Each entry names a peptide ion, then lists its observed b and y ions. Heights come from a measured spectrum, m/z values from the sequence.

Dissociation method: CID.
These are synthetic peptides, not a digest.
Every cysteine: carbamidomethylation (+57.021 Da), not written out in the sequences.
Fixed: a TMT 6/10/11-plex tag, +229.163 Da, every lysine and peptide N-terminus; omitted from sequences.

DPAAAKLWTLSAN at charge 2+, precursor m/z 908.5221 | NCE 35
[345.197, 62.99%] "b(1)+"
[404.214, 1.00%] "y(4)+"
[442.250, 2.00%] "b(2)+"
[505.262, 2.00%] "y(5)+"
[506.813, 17.00%] "b(6)++"
[513.287, 7.00%] "b(3)+"
[563.355, 20.00%] "b(7)++"
[584.324, 11.00%] "b(4)+"
[652.382, 1.00%] "y(10)++"
[655.361, 12.00%] "b(5)+"
[656.395, 54.00%] "b(8)++"
[691.341, 2.00%] "y(6)+"
[706.919, 77.98%] "b(9)++"
[736.427, 4.00%] "y(12)++"
[763.461, 100.00%] "b(10)++"
[804.425, 2.00%] "y(7)+"
[806.977, 74.02%] "b(11)++"
[842.495, 75.98%] "b(12)++"
[1012.619, 11.00%] "b(6)+"
[1125.703, 15.00%] "b(7)+"
[1161.683, 8.00%] "y(8)+"
[1232.720, 6.00%] "y(9)+"
[1303.757, 4.00%] "y(10)+"
[1311.782, 9.00%] "b(8)+"
[1412.830, 3.00%] "b(9)+"
[1471.847, 46.00%] "y(12)+"
[1525.914, 1.00%] "b(10)+"

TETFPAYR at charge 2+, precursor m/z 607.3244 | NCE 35
[175.119, 9.00%] "y(1)+"
[331.218, 15.00%] "b(1)+"
[338.182, 3.00%] "y(2)+"
[409.219, 2.00%] "y(3)+"
[442.219, 4.00%] "y(7)++"
[460.260, 45.00%] "b(2)+"
[506.272, 32.01%] "y(4)+"
[561.308, 35.01%] "b(3)+"
[653.341, 18.01%] "y(5)+"
[708.377, 100.00%] "b(4)+"
[754.388, 56.98%] "y(6)+"
[805.429, 7.00%] "b(5)+"
[876.466, 79.98%] "b(6)+"
[883.431, 30.00%] "y(7)+"
[1039.530, 40.99%] "b(7)+"

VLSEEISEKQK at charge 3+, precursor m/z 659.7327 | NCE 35
[329.239, 22.00%] "b(1)+"
[376.276, 15.00%] "y(1)+"
[431.300, 27.00%] "y(3)++"
[442.323, 14.00%] "b(2)+"
[495.821, 7.00%] "y(4)++"
[504.334, 14.00%] "y(2)+"
[529.355, 9.00%] "b(3)+"
[539.337, 26.00%] "y(5)++"
[595.879, 29.00%] "y(6)++"
[724.922, 12.00%] "y(8)++"
[737.432, 13.00%] "b(9)++"
[768.438, 46.00%] "y(9)++"
[787.440, 37.01%] "b(5)+"
[801.461, 23.00%] "b(10)++"
[824.980, 100.00%] "y(10)++"
[861.592, 6.00%] "y(3)+"
[900.524, 15.00%] "b(6)+"
[987.556, 5.00%] "b(7)+"
[990.635, 3.00%] "y(4)+"
[1077.667, 8.00%] "y(5)+"
[1116.599, 7.00%] "b(8)+"
[1190.751, 2.00%] "y(6)+"
[1319.793, 1.00%] "y(7)+"

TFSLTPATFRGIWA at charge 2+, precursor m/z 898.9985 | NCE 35
[331.218, 15.22%] "b(1)+"
[461.251, 2.17%] "y(8)++"
[478.286, 17.40%] "b(2)+"
[560.301, 1.09%] "y(10)++"
[565.318, 38.04%] "b(3)+"
[602.341, 6.52%] "y(5)+"
[616.843, 1.09%] "y(11)++"
[660.359, 15.22%] "y(12)++"
[676.382, 39.14%] "b(10)++"
[678.402, 46.73%] "b(4)+"
[704.893, 5.44%] "b(11)++"
[733.893, 10.87%] "y(13)++"
[749.409, 10.87%] "y(6)+"
[761.435, 17.40%] "b(12)++"
[779.450, 85.89%] "b(5)+"
[850.457, 14.14%] "y(7)+"
[854.475, 14.14%] "b(13)++"
[876.503, 10.87%] "b(6)+"
[921.494, 3.26%] "y(8)+"
[947.540, 10.87%] "b(7)+"
[1018.547, 100.00%] "y(9)+"
[1048.588, 13.05%] "b(8)+"
[1119.595, 43.48%] "y(10)+"
[1195.656, 4.35%] "b(9)+"
[1232.679, 18.48%] "y(11)+"
[1319.711, 23.91%] "y(12)+"
[1351.757, 1.09%] "b(10)+"
[1466.779, 20.65%] "y(13)+"
[1521.863, 1.09%] "b(12)+"

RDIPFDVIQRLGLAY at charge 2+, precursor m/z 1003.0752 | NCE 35
[386.271, 4.00%] "b(1)+"
[501.298, 16.00%] "b(2)+"
[574.327, 1.00%] "y(10)++"
[593.345, 2.00%] "b(8)++"
[614.382, 6.00%] "b(3)+"
[657.374, 2.00%] "b(9)++"
[692.409, 3.00%] "y(6)+"
[696.388, 2.00%] "y(12)++"
[711.435, 3.00%] "b(4)+"
[735.425, 6.00%] "b(10)++"
[752.930, 2.00%] "y(13)++"
[791.967, 2.00%] "b(11)++"
[820.468, 7.00%] "y(7)+"
[858.503, 4.00%] "b(5)+"
[877.020, 9.00%] "b(13)++"
[912.538, 23.00%] "b(14)++"
[933.552, 4.00%] "y(8)+"
[973.530, 100.00%] "b(6)+"
[1032.620, 99.02%] "y(9)+"
[1072.599, 3.00%] "b(7)+"
[1147.647, 3.00%] "y(10)+"
[1185.683, 3.00%] "b(8)+"
[1294.715, 1.00%] "y(11)+"
[1313.741, 3.00%] "b(9)+"
[1391.768, 20.00%] "y(12)+"
[1504.852, 24.00%] "y(13)+"
[1619.879, 8.00%] "y(14)+"

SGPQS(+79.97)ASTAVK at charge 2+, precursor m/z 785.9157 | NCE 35
[317.202, 18.01%] "b(1)+"
[367.734, 3.00%] "y(5)++"
[374.224, 13.00%] "b(2)+"
[376.276, 100.00%] "y(1)+"
[403.253, 7.00%] "y(6)++"
[471.276, 7.00%] "b(3)+"
[475.344, 26.00%] "y(2)+"
[486.752, 4.00%] "y(7)++"
[546.381, 32.01%] "y(3)+"
[550.781, 5.00%] "y(8)++"
[599.335, 27.00%] "b(4)+"
[627.818, 5.00%] "y(10)++"
[647.429, 30.00%] "y(4)+"
[734.461, 46.00%] "y(5)+"
[766.333, 48.00%] "b(5)+"
[805.498, 60.01%] "y(6)+"
[837.371, 2.00%] "b(6)+"
[924.403, 7.00%] "b(7)+"
[972.496, 5.00%] "y(7)+"
[1025.450, 5.00%] "b(8)+"
[1096.487, 4.00%] "b(9)+"
[1100.555, 22.00%] "y(8)+"
[1195.556, 30.00%] "b(10)+"
[1197.608, 18.01%] "y(9)+"
[1254.629, 12.00%] "y(10)+"

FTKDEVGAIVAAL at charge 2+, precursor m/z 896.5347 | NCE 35
[589.845, 4.00%] "b(6)++"
[618.355, 7.00%] "b(7)++"
[653.874, 26.00%] "b(8)++"
[710.416, 87.99%] "b(9)++"
[759.950, 100.00%] "b(10)++"
[795.469, 54.98%] "b(11)++"
[830.987, 75.98%] "b(12)++"
[835.544, 1.00%] "b(3)+"
[842.498, 1.00%] "y(9)+"
[950.571, 7.00%] "b(4)+"
[1079.614, 2.00%] "b(5)+"
[1178.682, 3.00%] "b(6)+"
[1235.704, 1.00%] "b(7)+"
[1306.741, 3.00%] "b(8)+"
[1419.825, 2.00%] "b(9)+"

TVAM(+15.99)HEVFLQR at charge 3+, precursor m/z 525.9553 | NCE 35
[175.119, 2.78%] "y(1)+"
[303.178, 2.78%] "y(2)+"
[393.212, 22.22%] "b(5)++"
[416.262, 11.11%] "y(3)+"
[430.286, 2.78%] "b(2)+"
[457.734, 100.00%] "b(6)++"
[464.754, 13.89%] "y(7)++"
[501.323, 16.66%] "b(3)+"
[507.268, 25.00%] "b(7)++"
[563.330, 38.89%] "y(4)+"
[580.802, 13.89%] "b(8)++"
[637.344, 2.78%] "b(9)++"
[648.359, 27.78%] "b(4)+"
[662.398, 75.00%] "y(5)+"
[701.374, 5.55%] "b(10)++"
[791.441, 30.57%] "y(6)+"
[928.500, 5.55%] "y(7)+"

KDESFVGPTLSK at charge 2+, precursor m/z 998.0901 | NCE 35
[376.276, 12.00%] "y(1)+"
[463.308, 21.00%] "y(2)+"
[576.392, 11.00%] "y(3)+"
[582.837, 5.00%] "b(6)++"
[587.428, 16.00%] "b(1)+"
[611.348, 4.00%] "b(7)++"
[659.874, 2.00%] "b(8)++"
[677.440, 3.00%] "y(4)+"
[702.455, 83.98%] "b(2)+"
[710.398, 5.00%] "b(9)++"
[766.940, 3.00%] "b(10)++"
[774.492, 27.00%] "y(5)+"
[810.456, 2.00%] "b(11)++"
[831.514, 100.00%] "y(6)+"
[918.530, 18.01%] "b(4)+"
[930.582, 25.00%] "y(7)+"
[1065.598, 37.99%] "b(5)+"
[1077.651, 12.00%] "y(8)+"
[1164.683, 79.00%] "y(9)+"
[1221.688, 23.00%] "b(7)+"
[1293.725, 39.99%] "y(10)+"
[1408.752, 17.00%] "y(11)+"
[1419.788, 5.00%] "b(9)+"
[1532.872, 9.00%] "b(10)+"
[1619.905, 7.00%] "b(11)+"

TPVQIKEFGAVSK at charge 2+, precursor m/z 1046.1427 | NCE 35
[331.218, 5.00%] "b(1)+"
[376.276, 4.00%] "y(1)+"
[463.308, 11.00%] "y(2)+"
[527.339, 3.00%] "b(3)+"
[562.376, 6.00%] "y(3)+"
[563.373, 1.00%] "b(6)++"
[627.895, 2.00%] "b(7)++"
[633.413, 3.00%] "y(4)+"
[655.398, 11.00%] "b(4)+"
[662.405, 3.00%] "y(8)++"
[690.435, 10.00%] "y(5)+"
[701.429, 2.00%] "b(8)++"
[718.948, 4.00%] "y(9)++"
[729.940, 3.00%] "b(9)++"
[765.458, 6.00%] "b(10)++"
[768.482, 5.00%] "b(5)+"
[782.977, 7.00%] "y(10)++"
[814.992, 7.00%] "b(11)++"
[832.511, 1.00%] "y(11)++"
[837.503, 17.00%] "y(6)+"
[858.508, 4.00%] "b(12)++"
[881.037, 100.00%] "y(12)++"
[966.546, 15.00%] "y(7)+"
[1125.740, 9.00%] "b(6)+"
[1254.782, 12.00%] "b(7)+"
[1323.804, 16.00%] "y(8)+"
[1401.851, 6.00%] "b(8)+"
[1436.888, 8.00%] "y(9)+"
[1458.872, 3.00%] "b(9)+"
[1529.909, 6.00%] "b(10)+"
[1564.946, 4.00%] "y(10)+"
[1628.978, 9.00%] "b(11)+"
[1716.010, 3.00%] "b(12)+"
[1761.068, 17.00%] "y(12)+"

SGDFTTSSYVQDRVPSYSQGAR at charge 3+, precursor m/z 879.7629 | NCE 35
[303.178, 2.08%] "y(3)+"
[317.202, 3.12%] "b(1)+"
[374.224, 3.12%] "b(2)+"
[384.685, 1.04%] "y(7)++"
[431.236, 1.04%] "y(4)+"
[433.212, 4.17%] "y(8)++"
[482.746, 1.04%] "y(9)++"
[489.251, 59.38%] "b(3)+"
[518.268, 3.12%] "y(5)+"
[560.797, 100.00%] "y(10)++"
[618.310, 3.12%] "y(11)++"
[636.319, 8.33%] "b(4)+"
[681.331, 5.21%] "y(6)+"
[682.339, 4.17%] "y(12)++"
[731.873, 2.08%] "y(13)++"
[737.367, 10.42%] "b(5)+"
[768.363, 7.29%] "y(7)+"
[813.405, 15.62%] "y(14)++"
[837.402, 56.25%] "b(13)++"
[838.414, 15.62%] "b(6)+"
[856.921, 12.50%] "y(15)++"
[865.416, 85.40%] "y(8)+"
[886.936, 7.29%] "b(14)++"
[900.437, 6.25%] "y(16)++"
[925.446, 6.25%] "b(7)+"
[935.463, 2.08%] "b(15)++"
[950.961, 11.46%] "y(17)++"
[964.485, 26.05%] "y(9)+"
[978.979, 5.21%] "b(16)++"
[1001.485, 5.21%] "y(18)++"
[1012.478, 12.50%] "b(8)+"
[1060.510, 11.46%] "b(17)++"
[1075.019, 72.90%] "y(19)++"
[1104.026, 11.46%] "b(18)++"
[1120.586, 11.46%] "y(10)+"
[1132.533, 7.29%] "y(20)++"
[1161.043, 19.79%] "y(21)++"
[1168.056, 13.54%] "b(19)++"
[1175.542, 13.54%] "b(9)+"
[1196.566, 16.66%] "b(20)++"
[1232.085, 42.70%] "b(21)++"
[1274.610, 13.54%] "b(10)+"
[1402.669, 4.17%] "b(11)+"
[1517.696, 43.75%] "b(12)+"

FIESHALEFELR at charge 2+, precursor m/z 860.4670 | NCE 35
[288.203, 38.99%] "y(2)+"
[377.239, 54.98%] "b(1)+"
[403.724, 3.00%] "y(6)++"
[417.246, 4.00%] "y(3)+"
[439.243, 2.00%] "y(7)++"
[457.750, 35.01%] "b(6)++"
[490.323, 38.99%] "b(2)+"
[507.772, 1.00%] "y(8)++"
[514.292, 18.99%] "b(7)++"
[551.288, 4.00%] "y(9)++"
[564.314, 48.00%] "y(4)+"
[578.814, 49.00%] "b(8)++"
[619.365, 83.98%] "b(3)+"
[652.348, 26.00%] "b(9)++"
[672.351, 15.00%] "y(11)++"
[693.357, 27.00%] "y(5)+"
[706.397, 47.00%] "b(4)+"
[716.869, 47.00%] "b(10)++"
[773.411, 29.00%] "b(11)++"
[806.441, 56.98%] "y(6)+"
[843.456, 70.02%] "b(5)+"
[877.478, 46.00%] "y(7)+"
[914.493, 42.99%] "b(6)+"
[1014.537, 40.99%] "y(8)+"
[1027.577, 37.99%] "b(7)+"
[1101.569, 100.00%] "y(9)+"
[1156.620, 56.98%] "b(8)+"
[1230.611, 68.02%] "y(10)+"
[1303.688, 10.00%] "b(9)+"
[1343.695, 52.00%] "y(11)+"
[1432.731, 58.98%] "b(10)+"
[1545.815, 26.00%] "b(11)+"